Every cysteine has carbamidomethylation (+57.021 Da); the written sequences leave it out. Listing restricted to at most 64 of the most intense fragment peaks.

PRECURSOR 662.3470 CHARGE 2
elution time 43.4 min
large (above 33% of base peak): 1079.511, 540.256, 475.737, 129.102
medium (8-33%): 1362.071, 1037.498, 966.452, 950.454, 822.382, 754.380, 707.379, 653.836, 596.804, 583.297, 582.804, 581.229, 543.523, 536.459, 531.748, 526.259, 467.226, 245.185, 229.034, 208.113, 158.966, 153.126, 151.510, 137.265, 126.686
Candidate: KELQAHGADELL
Assignment confidence: fairly high
Modifications: none; Molecular formula: C57H94N16O20; Calculated monoisotopic mass: 1322.6830 Da; Mass error: -2.7 ppm; Matched intensity: 49%; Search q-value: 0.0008; Taxon: Homo sapiens; Measured neutral mass: 1322.679 Da
Peak assignments: 540.256 [b10 2+]; 475.737 [b9 2+]; 1079.511 [b10]; 531.748 [b10-NH3 2+]; 596.804 [b11 2+]; 653.836 [precursor-NH3 2+]; 467.226 [b9-NH3 2+]; 754.380 [y7]; 245.185 [y2]; 707.379 [b6]; 950.454 [b9]

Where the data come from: The sample comes from Homo sapiens. Experimental condition: material: frontal cortex; clinical group: Alzheimer's disease. Digest: Lys-N. These are HCD spectra acquired on Orbitrap Eclipse.